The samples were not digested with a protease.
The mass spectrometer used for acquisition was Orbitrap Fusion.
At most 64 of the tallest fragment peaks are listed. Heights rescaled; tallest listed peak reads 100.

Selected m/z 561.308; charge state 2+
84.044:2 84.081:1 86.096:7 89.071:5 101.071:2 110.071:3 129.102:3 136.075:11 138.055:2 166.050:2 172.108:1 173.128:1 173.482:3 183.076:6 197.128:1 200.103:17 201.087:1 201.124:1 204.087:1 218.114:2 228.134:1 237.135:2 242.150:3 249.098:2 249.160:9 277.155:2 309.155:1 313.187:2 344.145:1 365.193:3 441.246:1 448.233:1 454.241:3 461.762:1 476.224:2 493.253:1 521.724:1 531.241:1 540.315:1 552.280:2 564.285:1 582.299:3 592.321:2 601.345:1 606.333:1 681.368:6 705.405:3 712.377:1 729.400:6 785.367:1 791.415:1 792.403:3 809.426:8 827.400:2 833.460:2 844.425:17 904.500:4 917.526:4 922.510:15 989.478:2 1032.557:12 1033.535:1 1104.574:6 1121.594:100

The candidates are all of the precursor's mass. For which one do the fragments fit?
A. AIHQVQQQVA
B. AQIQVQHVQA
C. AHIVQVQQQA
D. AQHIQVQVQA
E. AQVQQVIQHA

B; AQIQVQHVQA. The b and y ion matches total 1 for A, 13 for B, 3 for C, 6 for D and 4 for E.

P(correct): 0.99
Peak identities: 84.044 = imm. Q-NH3 | 86.096 = imm. L/I | 101.071 = imm. Q | 110.071 = imm. H | 172.108 = a(2) | 183.076 = b(2)-NH3 | 200.103 = b(2) | 201.087 = y(2)-NH3 | 218.114 = y(2) | 313.187 = b(3) | 365.193 = int. VQH | 441.246 = b(4) | 454.241 = y(4) | 461.762 = y(8)(2+) | 493.253 = int. QVQH | 540.315 = b(5) | 582.299 = y(5) | 681.368 = y(6) | 792.403 = y(7)-NH3 | 809.426 = y(7) | 904.500 = b(8) | 922.510 = y(8) | 1032.557 = b(9) | 1033.535 = y(9)-NH3